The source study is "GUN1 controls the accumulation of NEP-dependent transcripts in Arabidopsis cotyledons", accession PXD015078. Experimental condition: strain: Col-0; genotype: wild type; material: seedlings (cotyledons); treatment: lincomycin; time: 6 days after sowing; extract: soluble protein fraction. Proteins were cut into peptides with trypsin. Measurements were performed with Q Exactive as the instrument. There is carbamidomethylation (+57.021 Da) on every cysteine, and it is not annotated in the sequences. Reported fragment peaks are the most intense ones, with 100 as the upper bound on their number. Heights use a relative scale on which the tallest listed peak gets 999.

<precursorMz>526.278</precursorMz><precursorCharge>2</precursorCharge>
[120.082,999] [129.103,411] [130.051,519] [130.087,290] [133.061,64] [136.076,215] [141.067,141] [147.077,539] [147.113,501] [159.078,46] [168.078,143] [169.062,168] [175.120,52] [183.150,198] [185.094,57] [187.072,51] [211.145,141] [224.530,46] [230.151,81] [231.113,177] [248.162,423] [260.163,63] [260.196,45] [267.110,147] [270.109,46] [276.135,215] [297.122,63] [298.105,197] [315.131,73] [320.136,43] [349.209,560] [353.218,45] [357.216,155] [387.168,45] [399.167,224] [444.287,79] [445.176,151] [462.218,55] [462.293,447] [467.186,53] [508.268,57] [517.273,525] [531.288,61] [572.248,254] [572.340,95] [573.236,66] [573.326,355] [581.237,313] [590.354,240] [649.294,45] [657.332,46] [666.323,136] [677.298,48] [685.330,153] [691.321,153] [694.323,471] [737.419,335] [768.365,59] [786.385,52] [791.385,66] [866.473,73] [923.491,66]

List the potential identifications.
QGEFQLTTK
Certainty: secure, 99%

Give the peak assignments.
| m/z | ion |
|---|---|
| 147.113 | y(1) |
| 248.162 | y(2) |
| 349.209 | y(3) |
| 462.293 | y(4) |
| 590.354 | y(5) |
| 737.419 | y(6) |
| 866.473 | y(7) |
| 923.491 | y(8) |
| 315.131 | b(3) |
| 129.103 | y(1)-H2O |
| 130.087 | y(1)-NH3 |
| 230.151 | y(2)-H2O |
| 444.287 | y(4)-H2O |
| 572.340 | y(5)-H2O |
| 573.326 | y(5)-NH3 |
| 168.078 | b(2)-H2O |
| 169.062 | b(2)-NH3 |
| 297.122 | b(3)-H2O |
| 298.105 | b(3)-NH3 |
| 445.176 | b(4)-NH3 |
| 572.248 | b(5)-H2O |
| 573.236 | b(5)-NH3 |
| 685.330 | b(6)-H2O |
| 786.385 | b(7)-H2O |
| 517.273 | parent-H2O 2+ |
| 159.078 | int. GE-CO |
| 187.072 | int. GE |
| 276.135 | int. FQ |
| 120.082 | Imm-F |

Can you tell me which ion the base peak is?
The peak at m/z 120.082 is Imm-F: the immonium ion of phenylalanine.

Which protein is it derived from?
Glyoxylate/hydroxypyruvate reductase A HPR2 (HPR2, Q9CA90), residues 133 to 141.

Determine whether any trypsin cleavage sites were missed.
No missed cleavages.